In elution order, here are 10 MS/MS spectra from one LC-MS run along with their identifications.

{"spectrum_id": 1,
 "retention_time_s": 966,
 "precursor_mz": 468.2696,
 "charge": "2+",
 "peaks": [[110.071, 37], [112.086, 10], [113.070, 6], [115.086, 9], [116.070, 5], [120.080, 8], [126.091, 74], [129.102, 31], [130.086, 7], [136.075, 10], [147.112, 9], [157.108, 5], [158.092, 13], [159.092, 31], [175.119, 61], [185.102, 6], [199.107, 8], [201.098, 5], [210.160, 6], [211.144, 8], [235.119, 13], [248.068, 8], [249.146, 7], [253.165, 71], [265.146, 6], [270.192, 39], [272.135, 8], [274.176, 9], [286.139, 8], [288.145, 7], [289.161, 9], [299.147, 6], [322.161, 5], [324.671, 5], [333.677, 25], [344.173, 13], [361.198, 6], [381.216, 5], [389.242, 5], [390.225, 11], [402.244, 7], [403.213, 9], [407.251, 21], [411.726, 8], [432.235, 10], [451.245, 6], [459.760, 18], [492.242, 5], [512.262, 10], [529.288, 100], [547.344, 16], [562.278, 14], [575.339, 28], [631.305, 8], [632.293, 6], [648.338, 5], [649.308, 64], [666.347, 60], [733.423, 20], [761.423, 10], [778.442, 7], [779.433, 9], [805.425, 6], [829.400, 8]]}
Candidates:
  LRHPAWR (confidence 0.99)
Bonds covered: 6 of 6
Assignments:
| m/z | ion |
|---|---|
| 110.071 | imm H |
| 112.086 | imm R-NH3 |
| 157.108 | y1-H2O |
| 158.092 | y1-NH3 |
| 159.092 | imm W |
| 175.119 | y1 |
| 235.119 | int(HP) |
| 253.165 | b2-NH3 |
| 265.146 | y4 2+ |
| 270.192 | b2 |
| 333.677 | y5 2+ |
| 344.173 | y2-NH3 |
| 361.198 | y2 |
| 381.216 | b6 2+ |
| 389.242 | b3-H2O |
| 390.225 | b3-NH3 |
| 403.213 | y6-NH3 2+ |
| 407.251 | b3 |
| 411.726 | y6 2+ |
| 432.235 | y3 |
| 459.760 | prec-NH3 2+ |
| 512.262 | y4-NH3 |
| 529.288 | y4 |
| 547.344 | a5 |
| 575.339 | b5 |
| 666.347 | y5 |
| 733.423 | a6 |
| 761.423 | b6 |
| 805.425 | y6-NH3 |

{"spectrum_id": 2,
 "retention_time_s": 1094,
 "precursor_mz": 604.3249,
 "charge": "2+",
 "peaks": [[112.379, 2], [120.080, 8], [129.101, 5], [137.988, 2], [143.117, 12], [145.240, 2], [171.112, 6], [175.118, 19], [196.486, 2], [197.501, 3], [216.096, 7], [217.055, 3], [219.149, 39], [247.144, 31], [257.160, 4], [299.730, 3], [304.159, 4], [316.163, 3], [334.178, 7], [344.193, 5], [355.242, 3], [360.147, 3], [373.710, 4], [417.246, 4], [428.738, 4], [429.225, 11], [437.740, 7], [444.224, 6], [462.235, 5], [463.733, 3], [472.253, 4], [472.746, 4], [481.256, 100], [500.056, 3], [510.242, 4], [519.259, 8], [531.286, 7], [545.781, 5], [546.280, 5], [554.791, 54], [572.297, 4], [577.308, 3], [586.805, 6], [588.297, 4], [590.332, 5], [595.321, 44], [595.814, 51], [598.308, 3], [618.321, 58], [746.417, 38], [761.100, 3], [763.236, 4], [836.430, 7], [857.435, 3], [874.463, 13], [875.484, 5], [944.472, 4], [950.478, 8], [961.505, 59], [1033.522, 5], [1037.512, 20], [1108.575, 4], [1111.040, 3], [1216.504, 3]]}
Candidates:
  VFSQKSNLER (confidence 0.99)
Bonds covered: 9 of 9
Assignments:
| m/z | ion |
|---|---|
| 120.080 | imm F |
| 175.118 | y1 |
| 216.096 | int(SQ) |
| 219.149 | a2 |
| 247.144 | b2 |
| 257.160 | int(QK) |
| 304.159 | y2 |
| 316.163 | b3-H2O |
| 334.178 | b3 |
| 344.193 | int(SQK) |
| 373.710 | y6 2+ |
| 417.246 | y3 |
| 428.738 | y7-H2O 2+ |
| 429.225 | y7-NH3 2+ |
| 437.740 | y7 2+ |
| 444.224 | b4-H2O |
| 462.235 | b4 |
| 472.253 | y8-H2O 2+ |
| 472.746 | y8-NH3 2+ |
| 481.256 | y8 2+ |
| 531.286 | y4 |
| 545.781 | y9-H2O 2+ |
| 546.280 | y9-NH3 2+ |
| 554.791 | y9 2+ |
| 590.332 | b5 |
| 595.321 | prec-H2O 2+ |
| 595.814 | prec-NH3 2+ |
| 618.321 | y5 |
| 746.417 | y6 |
| 874.463 | y7 |
| 944.472 | y8-NH3 |
| 961.505 | y8 |
| 1033.522 | b9 |
| 1108.575 | y9 |

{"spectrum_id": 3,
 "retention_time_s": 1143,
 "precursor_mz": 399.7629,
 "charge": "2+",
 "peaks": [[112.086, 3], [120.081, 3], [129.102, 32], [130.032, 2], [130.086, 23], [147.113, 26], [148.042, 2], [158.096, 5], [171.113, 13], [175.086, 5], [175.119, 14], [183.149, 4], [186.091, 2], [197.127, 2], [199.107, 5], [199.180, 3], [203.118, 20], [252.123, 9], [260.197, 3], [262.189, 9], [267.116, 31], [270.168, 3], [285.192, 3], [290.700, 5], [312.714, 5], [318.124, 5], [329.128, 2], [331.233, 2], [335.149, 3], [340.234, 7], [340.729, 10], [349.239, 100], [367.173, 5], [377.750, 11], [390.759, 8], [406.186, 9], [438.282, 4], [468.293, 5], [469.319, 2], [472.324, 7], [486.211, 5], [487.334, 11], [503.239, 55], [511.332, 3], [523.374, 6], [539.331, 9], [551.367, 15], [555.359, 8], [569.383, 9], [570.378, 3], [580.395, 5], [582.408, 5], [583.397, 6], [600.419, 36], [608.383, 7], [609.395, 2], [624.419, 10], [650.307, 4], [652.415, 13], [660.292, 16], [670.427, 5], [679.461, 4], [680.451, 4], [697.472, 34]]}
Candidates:
  TPLRALK (confidence 0.99)
Bonds covered: 6 of 6
Assignments:
| m/z | ion |
|---|---|
| 112.086 | imm R-NH3 |
| 129.102 | y1-H2O |
| 130.086 | y1-NH3 |
| 147.113 | y1 |
| 171.113 | a2 |
| 199.107 | b2 |
| 260.197 | y2 |
| 270.168 | b5 2+ |
| 331.233 | y3 |
| 340.729 | y6-NH3 2+ |
| 349.239 | y6 2+ |
| 390.759 | prec-H2O 2+ |
| 438.282 | int(PLRA) |
| 468.293 | b4 |
| 487.334 | y4 |
| 511.332 | a5 |
| 539.331 | b5 |
| 551.367 | int(PLRAL) |
| 583.397 | y5-NH3 |
| 600.419 | y5 |
| 624.419 | a6 |
| 652.415 | b6 |
| 680.451 | y6-NH3 |
| 697.472 | y6 |

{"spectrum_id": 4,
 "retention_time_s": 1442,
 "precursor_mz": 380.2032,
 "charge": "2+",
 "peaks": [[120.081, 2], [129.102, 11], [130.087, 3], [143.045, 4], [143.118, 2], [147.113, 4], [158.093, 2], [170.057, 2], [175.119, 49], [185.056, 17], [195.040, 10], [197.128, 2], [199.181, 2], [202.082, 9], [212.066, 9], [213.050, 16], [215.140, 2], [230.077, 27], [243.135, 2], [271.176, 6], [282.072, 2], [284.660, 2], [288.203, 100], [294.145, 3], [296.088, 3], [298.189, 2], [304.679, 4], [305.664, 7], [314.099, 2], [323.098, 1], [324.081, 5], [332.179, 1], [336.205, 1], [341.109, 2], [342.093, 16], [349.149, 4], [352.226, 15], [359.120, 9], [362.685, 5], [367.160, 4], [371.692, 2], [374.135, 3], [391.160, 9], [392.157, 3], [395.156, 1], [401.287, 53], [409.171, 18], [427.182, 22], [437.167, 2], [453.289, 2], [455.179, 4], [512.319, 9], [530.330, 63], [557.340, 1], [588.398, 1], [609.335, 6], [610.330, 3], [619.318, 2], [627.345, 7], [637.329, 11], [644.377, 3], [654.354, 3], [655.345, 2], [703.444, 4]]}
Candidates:
  DNELIR (confidence 0.99)
Bonds covered: 5 of 5
Assignments:
| m/z | ion |
|---|---|
| 158.093 | y1-NH3 |
| 175.119 | y1 |
| 202.082 | a2 |
| 212.066 | b2-H2O |
| 213.050 | b2-NH3 |
| 215.140 | int(EL-CO) |
| 230.077 | b2 |
| 243.135 | int(EL) |
| 271.176 | y2-NH3 |
| 288.203 | y2 |
| 341.109 | b3-H2O |
| 342.093 | b3-NH3 |
| 359.120 | b3 |
| 371.692 | prec-NH3 2+ |
| 401.287 | y3 |
| 455.179 | b4-NH3 |
| 512.319 | y4-H2O |
| 530.330 | y4 |
| 627.345 | y5-NH3 |
| 644.377 | y5 |

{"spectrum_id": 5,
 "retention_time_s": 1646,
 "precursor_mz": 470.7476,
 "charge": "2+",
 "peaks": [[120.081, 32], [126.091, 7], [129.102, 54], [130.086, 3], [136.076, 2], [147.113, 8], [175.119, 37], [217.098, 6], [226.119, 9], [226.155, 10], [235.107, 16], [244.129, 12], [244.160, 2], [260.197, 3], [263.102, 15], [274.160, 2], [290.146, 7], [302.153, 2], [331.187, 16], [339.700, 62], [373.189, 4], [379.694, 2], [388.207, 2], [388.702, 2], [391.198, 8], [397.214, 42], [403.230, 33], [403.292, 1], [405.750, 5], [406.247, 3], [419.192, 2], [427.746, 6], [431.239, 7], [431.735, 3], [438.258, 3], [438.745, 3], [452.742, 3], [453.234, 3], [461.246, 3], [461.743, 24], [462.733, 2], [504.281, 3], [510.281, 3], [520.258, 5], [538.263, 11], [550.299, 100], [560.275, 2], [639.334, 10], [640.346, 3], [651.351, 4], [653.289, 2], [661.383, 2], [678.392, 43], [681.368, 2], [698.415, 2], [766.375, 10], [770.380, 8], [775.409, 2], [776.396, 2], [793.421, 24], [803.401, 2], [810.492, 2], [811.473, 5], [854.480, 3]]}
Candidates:
  FDKFLDR (confidence 0.99)
Bonds covered: 6 of 6
Assignments:
| m/z | ion |
|---|---|
| 120.081 | imm F |
| 175.119 | y1 |
| 235.107 | a2 |
| 244.129 | int(DK) |
| 263.102 | b2 |
| 290.146 | y2 |
| 331.187 | y5-NH3 2+ |
| 339.700 | y5 2+ |
| 373.189 | b3-H2O |
| 388.207 | y6-H2O 2+ |
| 388.702 | y6-NH3 2+ |
| 391.198 | b3 |
| 397.214 | y6 2+ |
| 403.230 | y3 |
| 461.743 | prec-H2O 2+ |
| 504.281 | int(DKFL) |
| 520.258 | b4-H2O |
| 538.263 | b4 |
| 550.299 | y4 |
| 651.351 | b5 |
| 678.392 | y5 |
| 766.375 | b6 |
| 775.409 | y6-H2O |
| 776.396 | y6-NH3 |
| 793.421 | y6 |

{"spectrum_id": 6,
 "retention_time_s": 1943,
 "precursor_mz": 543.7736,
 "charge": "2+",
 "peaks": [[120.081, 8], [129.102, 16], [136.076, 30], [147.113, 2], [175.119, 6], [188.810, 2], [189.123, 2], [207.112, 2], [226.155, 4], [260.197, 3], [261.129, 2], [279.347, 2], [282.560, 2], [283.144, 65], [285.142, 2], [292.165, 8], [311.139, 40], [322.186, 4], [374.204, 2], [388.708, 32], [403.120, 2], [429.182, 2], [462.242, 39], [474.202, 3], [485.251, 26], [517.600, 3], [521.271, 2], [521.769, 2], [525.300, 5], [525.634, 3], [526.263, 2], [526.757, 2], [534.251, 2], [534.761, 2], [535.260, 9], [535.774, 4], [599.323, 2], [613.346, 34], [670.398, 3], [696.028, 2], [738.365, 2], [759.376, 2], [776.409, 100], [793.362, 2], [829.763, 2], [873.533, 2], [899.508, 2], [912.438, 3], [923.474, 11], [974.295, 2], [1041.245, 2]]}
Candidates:
  YFYKYFR (confidence 0.99)
Bonds covered: 6 of 6
Assignments:
| m/z | ion |
|---|---|
| 120.081 | imm F |
| 136.076 | imm Y |
| 175.119 | y1 |
| 283.144 | a2 |
| 292.165 | int(YK) |
| 311.139 | b2 |
| 322.186 | y2 |
| 388.708 | y5 2+ |
| 462.242 | y6 2+ |
| 474.202 | b3 |
| 485.251 | y3 |
| 535.260 | prec-NH3 2+ |
| 613.346 | y4 |
| 759.376 | y5-NH3 |
| 776.409 | y5 |
| 923.474 | y6 |

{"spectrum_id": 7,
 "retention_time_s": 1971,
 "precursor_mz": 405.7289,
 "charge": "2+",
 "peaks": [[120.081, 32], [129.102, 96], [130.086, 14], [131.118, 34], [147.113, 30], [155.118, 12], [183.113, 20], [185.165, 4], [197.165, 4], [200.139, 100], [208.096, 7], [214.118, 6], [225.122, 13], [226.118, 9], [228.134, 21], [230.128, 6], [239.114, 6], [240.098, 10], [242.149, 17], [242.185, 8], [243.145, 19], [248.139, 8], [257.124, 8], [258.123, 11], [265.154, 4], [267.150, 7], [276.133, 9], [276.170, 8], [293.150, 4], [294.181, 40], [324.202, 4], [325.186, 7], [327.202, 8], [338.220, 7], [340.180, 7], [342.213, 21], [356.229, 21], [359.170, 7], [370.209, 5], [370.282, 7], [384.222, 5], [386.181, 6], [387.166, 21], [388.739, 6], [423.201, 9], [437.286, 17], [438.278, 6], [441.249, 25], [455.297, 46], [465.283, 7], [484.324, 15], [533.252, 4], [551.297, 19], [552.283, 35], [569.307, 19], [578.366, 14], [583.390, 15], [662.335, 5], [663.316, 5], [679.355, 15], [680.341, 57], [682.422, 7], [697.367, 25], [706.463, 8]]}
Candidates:
  LQQFFK (confidence 0.99)
Bonds covered: 5 of 5
Assignments:
| m/z | ion |
|---|---|
| 120.081 | imm F |
| 129.102 | y1-H2O |
| 130.086 | y1-NH3 |
| 147.113 | y1 |
| 225.122 | b2-NH3 |
| 242.149 | b2 |
| 276.170 | y2-H2O |
| 294.181 | y2 |
| 342.213 | a3 |
| 370.209 | b3 |
| 423.201 | int(QFF) |
| 441.249 | y3 |
| 551.297 | y4-H2O |
| 552.283 | y4-NH3 |
| 569.307 | y4 |
| 680.341 | y5-NH3 |
| 697.367 | y5 |

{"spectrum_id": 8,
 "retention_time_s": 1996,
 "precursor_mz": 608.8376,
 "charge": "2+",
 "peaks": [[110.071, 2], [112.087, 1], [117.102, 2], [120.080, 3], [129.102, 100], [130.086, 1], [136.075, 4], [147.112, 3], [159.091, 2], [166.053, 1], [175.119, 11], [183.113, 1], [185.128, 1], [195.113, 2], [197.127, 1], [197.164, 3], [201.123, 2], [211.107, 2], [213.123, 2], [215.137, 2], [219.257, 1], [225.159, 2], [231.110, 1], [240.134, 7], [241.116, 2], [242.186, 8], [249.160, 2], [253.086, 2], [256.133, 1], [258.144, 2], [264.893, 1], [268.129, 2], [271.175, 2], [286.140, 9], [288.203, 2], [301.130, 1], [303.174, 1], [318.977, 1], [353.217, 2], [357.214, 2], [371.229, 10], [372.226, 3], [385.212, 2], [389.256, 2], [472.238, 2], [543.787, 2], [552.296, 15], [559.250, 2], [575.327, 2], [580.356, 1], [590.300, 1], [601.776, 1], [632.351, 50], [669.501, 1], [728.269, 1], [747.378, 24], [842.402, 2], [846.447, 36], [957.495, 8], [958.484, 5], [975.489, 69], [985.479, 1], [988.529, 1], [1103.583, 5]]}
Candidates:
  IKEVDGWTLR (confidence 0.99)
Bonds covered: 8 of 9
Assignments:
| m/z | ion |
|---|---|
| 112.087 | imm R-NH3 |
| 159.091 | imm W |
| 175.119 | y1 |
| 197.127 | int(TL-H2O) |
| 215.137 | int(TL) |
| 225.159 | b2-NH3 |
| 240.134 | int(KE-H2O) |
| 242.186 | b2 |
| 258.144 | int(KE) |
| 271.175 | y2-NH3 |
| 288.203 | y2 |
| 353.217 | b3-H2O |
| 357.214 | int(KEV) |
| 371.229 | b3 |
| 372.226 | y3-NH3 |
| 472.238 | int(KEVD) |
| 543.787 | y9-NH3 2+ |
| 552.296 | y9 2+ |
| 575.327 | y4 |
| 632.351 | y5 |
| 747.378 | y6 |
| 846.447 | y7 |
| 975.489 | y8 |
| 1103.583 | y9 |

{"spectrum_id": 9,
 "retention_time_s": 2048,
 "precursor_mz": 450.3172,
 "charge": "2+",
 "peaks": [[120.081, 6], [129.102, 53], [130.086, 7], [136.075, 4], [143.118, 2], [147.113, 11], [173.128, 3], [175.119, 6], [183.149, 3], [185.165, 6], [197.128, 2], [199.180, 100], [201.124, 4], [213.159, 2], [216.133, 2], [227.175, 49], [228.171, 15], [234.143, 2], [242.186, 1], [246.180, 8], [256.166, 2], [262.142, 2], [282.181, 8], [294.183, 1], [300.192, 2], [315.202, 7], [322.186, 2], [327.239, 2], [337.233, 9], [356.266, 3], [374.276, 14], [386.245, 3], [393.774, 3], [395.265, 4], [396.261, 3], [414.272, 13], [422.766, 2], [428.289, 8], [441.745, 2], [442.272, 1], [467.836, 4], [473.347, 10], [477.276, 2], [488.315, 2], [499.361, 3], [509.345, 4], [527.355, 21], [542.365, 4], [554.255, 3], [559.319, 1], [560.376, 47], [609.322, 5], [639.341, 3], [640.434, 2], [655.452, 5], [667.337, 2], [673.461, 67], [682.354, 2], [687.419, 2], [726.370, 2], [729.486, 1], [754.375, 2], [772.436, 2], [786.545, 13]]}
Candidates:
  LLISVKVK (confidence 0.99)
Bonds covered: 7 of 7
Assignments:
| m/z | ion |
|---|---|
| 129.102 | y1-H2O |
| 130.086 | y1-NH3 |
| 147.113 | y1 |
| 173.128 | int(IS-CO) |
| 199.180 | a2 |
| 201.124 | int(IS) |
| 227.175 | b2 |
| 228.171 | y2-H2O |
| 246.180 | y2 |
| 282.181 | int(ISV-H2O) |
| 300.192 | int(ISV) |
| 315.202 | int(SVK) |
| 327.239 | int(VKV) |
| 337.233 | y6 2+ |
| 356.266 | y3-H2O |
| 374.276 | y3 |
| 393.774 | y7 2+ |
| 414.272 | int(SVKV) |
| 428.289 | int(ISVK) |
| 473.347 | y4 |
| 542.365 | y5-H2O |
| 560.376 | y5 |
| 655.452 | y6-H2O |
| 673.461 | y6 |
| 786.545 | y7 |

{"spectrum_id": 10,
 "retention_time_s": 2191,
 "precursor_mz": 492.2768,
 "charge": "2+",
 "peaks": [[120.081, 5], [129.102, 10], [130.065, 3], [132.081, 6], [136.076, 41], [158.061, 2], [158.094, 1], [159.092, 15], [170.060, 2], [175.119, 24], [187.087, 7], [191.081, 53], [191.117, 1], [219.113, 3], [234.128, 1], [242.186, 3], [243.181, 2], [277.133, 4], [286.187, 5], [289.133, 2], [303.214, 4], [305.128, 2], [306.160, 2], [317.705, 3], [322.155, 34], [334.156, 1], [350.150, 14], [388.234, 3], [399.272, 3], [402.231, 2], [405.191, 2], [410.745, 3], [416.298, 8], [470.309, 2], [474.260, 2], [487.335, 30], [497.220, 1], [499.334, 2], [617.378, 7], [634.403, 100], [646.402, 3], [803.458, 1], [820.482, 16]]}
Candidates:
  YWFALKR (confidence 0.99)
Bonds covered: 6 of 6
Assignments:
| m/z | ion |
|---|---|
| 120.081 | imm F |
| 136.076 | imm Y |
| 158.094 | y1-NH3 |
| 159.092 | imm W |
| 175.119 | y1 |
| 191.117 | int(FA-CO) |
| 219.113 | int(FA) |
| 242.186 | int(LK) |
| 286.187 | y2-NH3 |
| 303.214 | y2 |
| 306.160 | int(WF-CO) |
| 317.705 | y5 2+ |
| 322.155 | a2 |
| 334.156 | int(WF) |
| 350.150 | b2 |
| 399.272 | y3-NH3 |
| 402.231 | y6-NH3 2+ |
| 405.191 | int(WFA) |
| 410.745 | y6 2+ |
| 416.298 | y3 |
| 470.309 | y4-NH3 |
| 487.335 | y4 |
| 497.220 | b3 |
| 617.378 | y5-NH3 |
| 634.403 | y5 |
| 803.458 | y6-NH3 |
| 820.482 | y6 |

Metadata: Sample details: run type: standard. Note that fragmentation was by HCD. The peptides are synthetic standards.